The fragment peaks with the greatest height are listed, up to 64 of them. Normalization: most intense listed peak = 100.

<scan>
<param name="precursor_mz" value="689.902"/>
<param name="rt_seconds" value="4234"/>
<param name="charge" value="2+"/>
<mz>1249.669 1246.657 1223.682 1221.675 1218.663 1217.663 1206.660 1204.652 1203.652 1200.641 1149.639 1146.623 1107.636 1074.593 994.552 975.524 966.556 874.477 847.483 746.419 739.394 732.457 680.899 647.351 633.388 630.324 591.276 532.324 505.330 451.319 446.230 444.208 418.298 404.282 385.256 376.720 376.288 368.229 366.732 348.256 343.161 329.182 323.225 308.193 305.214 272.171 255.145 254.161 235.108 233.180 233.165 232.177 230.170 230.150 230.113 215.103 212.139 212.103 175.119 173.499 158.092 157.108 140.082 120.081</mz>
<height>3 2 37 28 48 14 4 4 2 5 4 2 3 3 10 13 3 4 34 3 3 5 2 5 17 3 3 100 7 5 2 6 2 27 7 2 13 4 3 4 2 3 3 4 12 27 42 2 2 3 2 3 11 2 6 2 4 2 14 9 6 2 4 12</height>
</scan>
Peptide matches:
* (tmtpro)-VTQVDFLPR	near certain
Mods: a TMTpro tag on the N-terminus
Formula: C57[13C]7H104N14[15N]2O17
Theoretical neutral mass: 1377.7941 Da
Intensity explained: 64%
Bonds covered: 8 of 8
Precursor neutral mass: 1377.789 Da
Order not fixed by the main ion series: none
Assignments: F immonium (120.081), y(1)-H2O (157.108), y(1)-NH3 (158.092), y(1) (175.119), int(TQ-H2O) (212.103), int(VD) (215.103), int(TQ) (230.113), y(2)-H2O (254.161), y(2)-NH3 (255.145), y(2) (272.171), tag ion (305.214), int(TQV) (329.182), int(QVD) (343.161), y(3)-NH3 (368.229), a(1) (376.288), y(3) (385.256), b(1) (404.282), int(TQVD) (444.208), b(2) (505.330), y(4) (532.324), y(5)-NH3 (630.324), b(3) (633.388), y(5) (647.351), parent-H2O²⁺ (680.899), b(4) (732.457), y(6) (746.419), b(5) (847.483), y(7) (874.477), a(6) (966.556), y(8) (975.524), b(6) (994.552), b(7) (1107.636)

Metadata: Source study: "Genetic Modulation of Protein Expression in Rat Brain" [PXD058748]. Taxon: Rattus norvegicus. Conditions of this sample: material: whole brain. The protease used was trypsin. Fragmentation: HCD; instrument: Orbitrap Fusion.